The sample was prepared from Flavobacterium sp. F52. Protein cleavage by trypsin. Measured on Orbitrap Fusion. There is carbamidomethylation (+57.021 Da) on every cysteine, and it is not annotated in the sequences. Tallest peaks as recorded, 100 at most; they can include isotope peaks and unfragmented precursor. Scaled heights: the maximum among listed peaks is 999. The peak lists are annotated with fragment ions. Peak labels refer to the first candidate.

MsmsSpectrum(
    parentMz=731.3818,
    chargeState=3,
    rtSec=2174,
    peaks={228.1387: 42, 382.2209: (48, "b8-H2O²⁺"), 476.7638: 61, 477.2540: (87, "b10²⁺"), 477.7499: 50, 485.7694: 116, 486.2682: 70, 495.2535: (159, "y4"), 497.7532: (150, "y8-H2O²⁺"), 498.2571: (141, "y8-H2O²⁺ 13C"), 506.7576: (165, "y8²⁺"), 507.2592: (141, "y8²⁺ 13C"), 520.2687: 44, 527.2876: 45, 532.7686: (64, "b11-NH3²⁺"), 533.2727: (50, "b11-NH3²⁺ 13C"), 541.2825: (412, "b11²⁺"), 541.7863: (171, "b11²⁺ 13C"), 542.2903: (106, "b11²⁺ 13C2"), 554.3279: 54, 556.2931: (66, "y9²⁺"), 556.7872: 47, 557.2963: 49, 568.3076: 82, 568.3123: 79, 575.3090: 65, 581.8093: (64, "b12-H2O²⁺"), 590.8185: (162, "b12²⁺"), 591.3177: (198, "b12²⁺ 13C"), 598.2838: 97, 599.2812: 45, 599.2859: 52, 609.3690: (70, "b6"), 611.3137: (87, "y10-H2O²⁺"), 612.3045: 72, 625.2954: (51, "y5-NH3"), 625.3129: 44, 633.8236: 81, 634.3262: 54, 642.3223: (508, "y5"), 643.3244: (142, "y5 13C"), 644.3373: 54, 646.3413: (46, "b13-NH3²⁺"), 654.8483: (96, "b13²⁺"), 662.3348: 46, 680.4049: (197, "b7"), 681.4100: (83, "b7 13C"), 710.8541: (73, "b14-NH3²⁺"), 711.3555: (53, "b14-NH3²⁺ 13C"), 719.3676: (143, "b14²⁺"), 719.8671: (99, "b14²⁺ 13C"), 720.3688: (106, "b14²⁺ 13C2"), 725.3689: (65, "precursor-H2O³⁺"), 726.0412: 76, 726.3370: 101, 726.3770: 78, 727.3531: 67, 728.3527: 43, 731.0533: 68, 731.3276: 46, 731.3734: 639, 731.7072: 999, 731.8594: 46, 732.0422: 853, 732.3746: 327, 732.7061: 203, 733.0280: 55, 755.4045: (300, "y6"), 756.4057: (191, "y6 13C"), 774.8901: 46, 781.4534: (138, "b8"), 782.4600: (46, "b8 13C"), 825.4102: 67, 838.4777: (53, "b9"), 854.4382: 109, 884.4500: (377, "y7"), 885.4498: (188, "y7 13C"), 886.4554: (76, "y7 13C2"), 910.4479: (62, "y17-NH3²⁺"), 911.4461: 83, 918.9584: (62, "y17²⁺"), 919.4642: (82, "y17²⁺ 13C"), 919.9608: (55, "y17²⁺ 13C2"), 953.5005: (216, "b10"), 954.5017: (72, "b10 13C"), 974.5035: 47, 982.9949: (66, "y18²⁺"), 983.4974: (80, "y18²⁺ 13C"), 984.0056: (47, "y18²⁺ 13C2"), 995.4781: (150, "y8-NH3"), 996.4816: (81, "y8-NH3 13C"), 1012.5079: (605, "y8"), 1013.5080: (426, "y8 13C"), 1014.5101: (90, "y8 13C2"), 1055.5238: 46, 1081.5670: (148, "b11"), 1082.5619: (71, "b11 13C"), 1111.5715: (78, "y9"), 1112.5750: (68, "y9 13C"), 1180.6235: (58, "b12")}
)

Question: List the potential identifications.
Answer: NIKPGVATGDQVQEIFNYAK (99%)

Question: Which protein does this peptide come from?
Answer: Fructose-bisphosphate aldolase (fbaA, A0A1G5AYS1, Flavobacterium anhuiense), residues 4 to 23.

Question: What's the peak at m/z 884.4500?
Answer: Peak at m/z 884.4500, assigned y7: the last 7 residues (EIFNYAK), charge 1+.

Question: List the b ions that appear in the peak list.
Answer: b6, b7, b8, b9, b10, b11, b12, b13 and b14.